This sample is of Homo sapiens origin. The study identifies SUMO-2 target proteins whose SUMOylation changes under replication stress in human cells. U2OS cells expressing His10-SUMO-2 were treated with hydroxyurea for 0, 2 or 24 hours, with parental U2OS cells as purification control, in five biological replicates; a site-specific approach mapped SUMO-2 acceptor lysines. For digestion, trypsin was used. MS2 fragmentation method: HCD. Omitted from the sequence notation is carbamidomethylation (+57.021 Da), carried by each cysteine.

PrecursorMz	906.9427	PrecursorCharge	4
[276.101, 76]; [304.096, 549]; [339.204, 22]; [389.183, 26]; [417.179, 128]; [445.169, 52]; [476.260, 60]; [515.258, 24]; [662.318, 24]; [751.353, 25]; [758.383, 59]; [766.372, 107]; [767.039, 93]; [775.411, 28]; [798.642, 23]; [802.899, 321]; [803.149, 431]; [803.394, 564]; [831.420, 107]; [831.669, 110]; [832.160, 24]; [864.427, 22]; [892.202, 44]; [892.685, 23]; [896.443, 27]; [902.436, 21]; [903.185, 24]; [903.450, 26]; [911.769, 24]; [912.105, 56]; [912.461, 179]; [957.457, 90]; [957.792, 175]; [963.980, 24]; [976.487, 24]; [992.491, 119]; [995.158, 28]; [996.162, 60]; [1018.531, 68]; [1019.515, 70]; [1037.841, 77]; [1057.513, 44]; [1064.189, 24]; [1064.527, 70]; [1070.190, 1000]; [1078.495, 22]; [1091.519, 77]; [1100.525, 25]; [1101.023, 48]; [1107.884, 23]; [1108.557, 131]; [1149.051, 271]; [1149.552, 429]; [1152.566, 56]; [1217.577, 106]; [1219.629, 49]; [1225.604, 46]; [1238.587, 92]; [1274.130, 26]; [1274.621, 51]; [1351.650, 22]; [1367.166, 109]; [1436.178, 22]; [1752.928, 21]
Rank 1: [Carbamyl]-EMLPGALHGELHPSEGPWGAPREDMTPLNLSSR
Certainty: 90%
Modified residues: carbamylation on the N-terminus
Elemental formula: C156H242N46O50S2
Theoretical neutral mass: 3623.7249 Da
Neutral mass: 3623.742 Da
Stretches of unproven order: E1-M2, G5-A6, G9-E10, S14-E15, P17-A20, P21-D24, M25-R33
Fragment annotation: 276.10 -> a2 | 304.10 -> b2 | 339.20 -> internal LPGA | 389.18 -> a3 | 417.18 -> b3 | 476.26 -> internal PGALH | 758.38 -> y13 2+ | 766.37 -> y21 3+ | 802.90 -> y30 4+ | 803.15 -> y30 4+ iso1 | 803.39 -> y30 4+ iso2 | 902.44 -> parent-H2O 4+ | 911.77 -> y25 3+ | 912.11 -> y25 3+ iso1 | 957.46 -> y26 3+ | 957.79 -> y26 3+ iso1 | 963.98 -> y17 2+ | 992.49 -> y18 2+ | 995.16 -> y27 3+ | 1018.53 -> y9 | 1037.84 -> y29 3+ | 1070.19 -> y30 3+ | 1078.50 -> b10 | 1091.52 -> y20-H2O 2+ | 1100.53 -> y20 2+ | 1101.02 -> y20 2+ iso1 | 1107.88 -> y31 3+ | 1149.05 -> y21 2+ | 1149.55 -> y21 2+ iso1 | 1217.58 -> y22 2+ | 1274.13 -> y23 2+ | 1274.62 -> y23 2+ iso1 | 1367.17 -> y25 2+